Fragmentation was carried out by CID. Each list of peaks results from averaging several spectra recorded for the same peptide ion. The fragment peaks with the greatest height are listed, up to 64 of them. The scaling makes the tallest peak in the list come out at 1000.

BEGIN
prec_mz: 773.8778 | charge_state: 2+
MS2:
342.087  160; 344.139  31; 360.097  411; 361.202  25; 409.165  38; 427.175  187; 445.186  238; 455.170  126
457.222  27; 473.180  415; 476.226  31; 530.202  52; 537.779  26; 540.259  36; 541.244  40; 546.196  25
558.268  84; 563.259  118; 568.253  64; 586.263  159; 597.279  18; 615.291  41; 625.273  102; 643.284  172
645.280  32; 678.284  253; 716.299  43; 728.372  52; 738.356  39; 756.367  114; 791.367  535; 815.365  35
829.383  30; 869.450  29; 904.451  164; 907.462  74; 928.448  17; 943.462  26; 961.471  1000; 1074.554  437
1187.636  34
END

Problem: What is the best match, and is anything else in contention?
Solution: EDDIIGILDSDDVK (near certain, 99%)

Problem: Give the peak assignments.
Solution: 342.087 b3-H2O | 344.139 int. DDI | 360.097 b3 | 361.202 y3 | 445.186 a4 | 455.170 b4-H2O | 457.222 int. DDII | 473.180 b4 | 476.226 y4 | 537.779 y10^2+ | 558.268 a5 | 563.259 y5 | 568.253 b5-H2O | 586.263 b5 | 615.291 a6 | 625.273 b6-H2O | 643.284 b6 | 678.284 y6 | 728.372 a7 | 738.356 b7-H2O | 756.367 b7 | 791.367 y7 | 869.450 b8 | 904.451 y8 | 943.462 y9-H2O | 961.471 y9 | 1074.554 y10 | 1187.636 y11

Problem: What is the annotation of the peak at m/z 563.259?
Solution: m/z 563.259 is labelled y5, which refers to the last 5 residues (SDDVK), charge 1+.

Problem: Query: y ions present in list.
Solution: y3, y4, y5, y6, y7, y8, y9, y10 and y11.

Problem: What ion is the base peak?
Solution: It is y9 at m/z 961.471: the last 9 residues (GILDSDDVK), charge 1+.